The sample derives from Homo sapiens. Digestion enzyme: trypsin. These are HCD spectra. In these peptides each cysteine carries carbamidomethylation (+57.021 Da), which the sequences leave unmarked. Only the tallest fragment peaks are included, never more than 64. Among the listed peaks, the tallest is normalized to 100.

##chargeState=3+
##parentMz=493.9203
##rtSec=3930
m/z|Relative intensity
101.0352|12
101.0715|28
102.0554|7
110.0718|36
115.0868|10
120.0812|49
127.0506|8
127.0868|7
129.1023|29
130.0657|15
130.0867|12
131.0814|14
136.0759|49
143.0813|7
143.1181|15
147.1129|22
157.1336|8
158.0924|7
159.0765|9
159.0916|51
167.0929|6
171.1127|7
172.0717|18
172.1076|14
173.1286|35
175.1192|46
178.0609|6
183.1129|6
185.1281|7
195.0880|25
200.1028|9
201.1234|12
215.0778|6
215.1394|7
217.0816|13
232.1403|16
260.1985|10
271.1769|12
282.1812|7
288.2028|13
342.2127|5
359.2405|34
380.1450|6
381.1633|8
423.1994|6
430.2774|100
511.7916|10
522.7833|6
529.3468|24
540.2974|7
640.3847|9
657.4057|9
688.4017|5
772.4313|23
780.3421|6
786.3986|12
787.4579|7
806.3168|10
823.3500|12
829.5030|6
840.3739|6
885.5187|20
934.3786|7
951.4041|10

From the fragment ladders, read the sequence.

The neutral mass of the precursor (m/z 493.9203, 3+) is 1478.739 Da.

y ions, from the C-terminus, starting at water plus a proton (19.018):
y1 175.1192: +156.1014 = R
y2 288.2028: +113.0836 = L/I
y3 359.2405: +71.0377 = A
y4 430.2774: +71.0369 = A
y5 529.3468: +99.0694 = V
y6 657.4057: +128.0589 = Q
y7 772.4313: +115.0256 = D
y8 885.5187: +113.0874 = L/I
From the last y ion up to MH+: 594.23 = a gap that this step does not resolve

b-ion ladder, read starting at the N-terminus, from a single proton (1.007):
b1 101.0352: +100.0279 = G with the terminal +43.01
b2 215.0778: +114.0426 = N
b? 823.3500: +608.2722 = a gap that this step does not resolve
b? 951.4041: +128.0541 = Q

Across the two ladders, b 215.0778 to the complement of y 885.5187: 380.16 = a gap that this step does not resolve

Reading, N- to C-terminus: [Carbamyl]-GN[380.16 Da]LDQVAALR (unresolved stretches are given as masses). Leu and Ile weigh the same, so both are written L.

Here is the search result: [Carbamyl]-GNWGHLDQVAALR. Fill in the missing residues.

The gap of 380.16 is WGH, calculated 380.160.
Peptide mass: 1478.738 Da (calculated).

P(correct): 0.99
Peak assignments: b1 101.0352, immonium Q 101.0715, immonium H 110.0718, internal-AA-CO 115.0868, internal-AA 143.0813, internal-VA-CO 143.1181, internal-AL-CO 157.1336, y1-NH3 158.0924, immonium W 159.0916, internal-GH-CO 167.0929, internal-VA 171.1127, y1 175.1192, internal-AL 185.1281, internal-GH 195.0880, b2 215.0778, y2-NH3 271.1769, y2 288.2028, y3-NH3 342.2127, y3 359.2405, internal-GHLD 423.1994, y4 430.2774, y9^2 511.7916, y5 529.3468, y10^2 540.2974, y6-NH3 640.3847, y6 657.4057, y7 772.4313, b7-NH3 806.3168, b7 823.3500, y8 885.5187, b8-NH3 934.3786, b8 951.4041